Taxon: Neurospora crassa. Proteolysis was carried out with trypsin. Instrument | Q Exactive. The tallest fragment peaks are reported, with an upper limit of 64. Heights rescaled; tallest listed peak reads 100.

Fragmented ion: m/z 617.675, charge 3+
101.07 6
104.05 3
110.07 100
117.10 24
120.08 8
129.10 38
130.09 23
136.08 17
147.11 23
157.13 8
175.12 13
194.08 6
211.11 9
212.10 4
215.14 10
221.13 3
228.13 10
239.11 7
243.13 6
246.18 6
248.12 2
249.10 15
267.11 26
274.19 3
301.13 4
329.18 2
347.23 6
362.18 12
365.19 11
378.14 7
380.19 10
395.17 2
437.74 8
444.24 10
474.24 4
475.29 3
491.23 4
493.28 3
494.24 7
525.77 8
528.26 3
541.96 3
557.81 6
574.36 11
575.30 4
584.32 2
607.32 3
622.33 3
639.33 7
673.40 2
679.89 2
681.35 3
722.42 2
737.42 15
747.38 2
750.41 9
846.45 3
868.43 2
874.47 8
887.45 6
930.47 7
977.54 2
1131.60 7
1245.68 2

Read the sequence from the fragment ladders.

The precursor at m/z 617.675, charge 3+, has a neutral mass of 1850.003 Da.

y series, C-terminal residue first, counted from water plus a proton (19.018):
y1 147.11: +128.09 = K
y2 246.18: +99.07 = V
y3 347.23: +101.05 = T
y4 475.29: +128.06 = Q
y5 574.36: +99.07 = V
y6 737.42: +163.06 = Y
y7 874.47: +137.05 = H
y 1131.60: +257.13 = a gap (could be A + W, or E + K, or R + T, in either order)
Last y ion to whole peptide (MH+): 719.41 = a gap, not read here

The b ions, taken from the N-terminus, build up from a proton (1.007):
b2 228.13: +227.12 = a gap (could be A + R, or L/I + N, or Q + V, in either order)
b3 365.19: +137.06 = H
b4 494.24: +129.05 = E
b5 607.32: +113.08 = L/I
b 977.54: +370.22 = a gap, not read here

b 607.32 plus y 1131.60 differs from the neutral mass plus two protons by 113.10 = L/I

Sequence with mass gaps: [227.12 Da]HELL[257.13 Da]HYVQTVK. Mass does not tell L from I, so L stands for either.

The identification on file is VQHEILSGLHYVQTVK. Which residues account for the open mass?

Gap 227.12 -> VQ (227.127)
Gap 257.13 -> SGL (257.138)
Calculated mass 1850.005 Da; observed 1850.003 Da.

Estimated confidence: very strong
Interpreted peaks: 101.07 is Q immonium, 110.07 is H immonium, 129.10 is y1-H2O, 130.09 is y1-NH3, 136.08 is Y immonium, 147.11 is y1, 211.11 is b2-NH3, 215.14 is int(EI-CO), 228.13 is b2, 239.11 is int(HE-CO), 243.13 is int(EI), 246.18 is y2, 249.10 is int(HE-H2O), 267.11 is int(HE), 301.13 is int(HY), 329.18 is int(VQT), 347.23 is y3, 362.18 is int(HEI-H2O), 365.19 is b3, 380.19 is int(HEI), 395.17 is int(QHE), 437.74 is y7 2+, 475.29 is y4, 493.28 is int(HEIL), 494.24 is b4, 557.81 is b10 2+, 574.36 is y5, 607.32 is b5, 639.33 is b11 2+, 737.42 is y6, 846.45 is b8-H2O, 874.47 is y7, 977.54 is b9, 1131.60 is y10